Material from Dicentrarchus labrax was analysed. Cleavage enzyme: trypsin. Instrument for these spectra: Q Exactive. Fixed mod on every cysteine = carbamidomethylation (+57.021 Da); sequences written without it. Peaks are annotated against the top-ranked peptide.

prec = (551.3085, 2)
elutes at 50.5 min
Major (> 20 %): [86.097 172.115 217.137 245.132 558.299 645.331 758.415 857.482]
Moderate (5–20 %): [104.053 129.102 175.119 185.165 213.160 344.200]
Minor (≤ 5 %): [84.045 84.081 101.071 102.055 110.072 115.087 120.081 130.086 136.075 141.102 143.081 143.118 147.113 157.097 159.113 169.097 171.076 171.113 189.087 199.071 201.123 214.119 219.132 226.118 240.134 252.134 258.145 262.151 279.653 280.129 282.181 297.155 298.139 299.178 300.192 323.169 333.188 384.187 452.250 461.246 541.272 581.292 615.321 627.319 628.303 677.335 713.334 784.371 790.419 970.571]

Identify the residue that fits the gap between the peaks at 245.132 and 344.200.
The gap equals 99.068 and corresponds to valine (V), which has a residue mass of 99.068.

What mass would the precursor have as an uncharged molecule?
1100.602 Da, the result of (m/z minus 1.00728) times 2.

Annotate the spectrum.
84.045 is immonium Q-NH3; 86.097 is immonium L/I; 101.071 is immonium Q; 104.053 is immonium M; 175.119 is y1; 185.165 is internal IV-CO; 201.123 is internal IS; 213.160 is internal IV; 217.137 is a2; 226.118 is internal PQ; 245.132 is b2; 262.151 is y2; 279.653 is y5++; 282.181 is internal VIS-H2O; 297.155 is internal PQA; 300.192 is internal VIS; 323.169 is y6++; 333.188 is y3; 344.200 is b3; 384.187 is internal SPQA; 461.246 is y4; 541.272 is y5-NH3; 558.299 is y5; 627.319 is y6-H2O; 628.303 is y6-NH3; 645.331 is y6; 758.415 is y7; 857.482 is y8; 970.571 is y9

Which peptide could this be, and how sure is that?
1. MIVISPQASR: 0.99

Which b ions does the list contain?
b2 and b3.

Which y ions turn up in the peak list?
y1, y2, y3, y4, y5, y6, y7, y8 and y9.

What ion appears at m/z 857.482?
Identity of m/z 857.482: y8 - the last 8 residues (VISPQASR), charge 1+.